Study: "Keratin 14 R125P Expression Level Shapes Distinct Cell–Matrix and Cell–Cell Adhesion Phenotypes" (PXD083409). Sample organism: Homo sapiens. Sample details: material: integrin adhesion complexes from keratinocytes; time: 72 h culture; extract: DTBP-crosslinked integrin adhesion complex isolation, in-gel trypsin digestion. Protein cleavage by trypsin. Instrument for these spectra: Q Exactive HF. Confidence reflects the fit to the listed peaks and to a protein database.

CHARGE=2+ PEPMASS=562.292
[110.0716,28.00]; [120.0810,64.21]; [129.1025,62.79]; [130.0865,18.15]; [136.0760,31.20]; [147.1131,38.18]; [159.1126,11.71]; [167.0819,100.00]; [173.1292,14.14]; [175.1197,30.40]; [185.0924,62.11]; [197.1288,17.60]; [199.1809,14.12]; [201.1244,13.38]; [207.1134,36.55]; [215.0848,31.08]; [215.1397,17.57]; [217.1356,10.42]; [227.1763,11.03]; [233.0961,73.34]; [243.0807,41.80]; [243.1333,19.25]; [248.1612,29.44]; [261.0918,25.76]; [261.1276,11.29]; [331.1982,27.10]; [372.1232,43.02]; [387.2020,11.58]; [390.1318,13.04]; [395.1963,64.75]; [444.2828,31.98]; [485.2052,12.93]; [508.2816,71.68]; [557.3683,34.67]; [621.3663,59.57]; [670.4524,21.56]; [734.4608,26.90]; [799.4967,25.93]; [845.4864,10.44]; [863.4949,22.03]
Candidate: EMELLIM[+15.9949]TK
Estimated confidence: high
Chemical formula: C48H86N10O16S2
Calculated mass: 1122.5665 Da
Cleavages seen: 7 of 8
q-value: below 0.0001
Species: Homo sapiens
Measured neutral mass: 1122.569 Da
Annotated peaks:
- a2, 233.0961
- y4, 508.2816
- y3, 395.1963
- y1-H2O, 129.1025
- y5, 621.3663
- b3-H2O, 372.1232
- b2-H2O, 243.0807
- y1, 147.1131
- y5-CH4SO, 557.3683
- y4-CH4SO, 444.2828
- y2, 248.1612
- y3-CH4SO, 331.1982
- y7-CH4SO, 799.4967
- b2, 261.0918
- y7, 863.4949
- y6-CH4SO, 670.4524
- internal-EL, 243.1333
- y1-NH3, 130.0865
- internal-EL-CO, 215.1397
- internal-LL-CO, 199.1809
- b3, 390.1318
- b4-H2O, 485.2052
- internal-IM[+15.9949], 261.1276
- internal-LL, 227.1763
- y7-H2O, 845.4864